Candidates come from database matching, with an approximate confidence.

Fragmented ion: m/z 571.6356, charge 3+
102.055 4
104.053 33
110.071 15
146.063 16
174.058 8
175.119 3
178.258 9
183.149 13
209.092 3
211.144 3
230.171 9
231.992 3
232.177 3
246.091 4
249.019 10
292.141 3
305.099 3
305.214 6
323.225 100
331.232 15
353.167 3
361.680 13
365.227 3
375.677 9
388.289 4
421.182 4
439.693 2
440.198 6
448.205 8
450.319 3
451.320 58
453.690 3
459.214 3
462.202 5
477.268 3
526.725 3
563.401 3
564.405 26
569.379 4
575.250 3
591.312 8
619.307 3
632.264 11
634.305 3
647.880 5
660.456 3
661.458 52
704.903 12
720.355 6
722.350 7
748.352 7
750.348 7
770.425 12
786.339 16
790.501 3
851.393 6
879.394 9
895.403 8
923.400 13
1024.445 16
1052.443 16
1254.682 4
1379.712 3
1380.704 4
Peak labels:
451.320 → y(1)+
564.405 → y(2)+
661.458 → y(3)+
331.232 → y(3)++
790.501 → y(4)+
647.880 → y(9)++
704.903 → y(10)++
770.425 → y(11)++
174.058 → b(1)+
305.099 → b(2)+
632.264 → b(5)+
786.339 → b(7)+
923.400 → b(8)+
462.202 → b(8)++
1052.443 → b(9)+
526.725 → b(9)++
575.250 → b(10)++
453.690 → b(8)-NH3++
146.063 → a(1)+
895.403 → a(8)+
1024.445 → a(9)+
183.149 → int PL-CO
211.144 → int PL
246.091 → int MN
292.141 → int PGH
421.182 → int PGHE
459.214 → int MNGR
102.055 → imm(E)
104.053 → imm(M)
110.071 → imm(H)
305.214 → whole tag
Shortlist:
1. [+42.0106]-MMNGRPGHEPLK[+304.2071] (99%)
Theoretical neutral mass: 1711.8823 Da; Precursor error: +1.6 ppm; Share of listed intensity explained: 59%; Bond coverage: 9 of 11; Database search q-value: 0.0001; Observed mass: 1711.885 Da; Order taken from the database: G4-R5, P6-G7

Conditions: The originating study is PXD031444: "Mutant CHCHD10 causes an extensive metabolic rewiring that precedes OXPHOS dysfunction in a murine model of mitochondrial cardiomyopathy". Origin (species): Mus musculus. Experimental condition: material: heart. The protein sample was treated with trypsin for digestion. Spectra were recorded on Orbitrap Fusion Lumos using HCD fragmentation.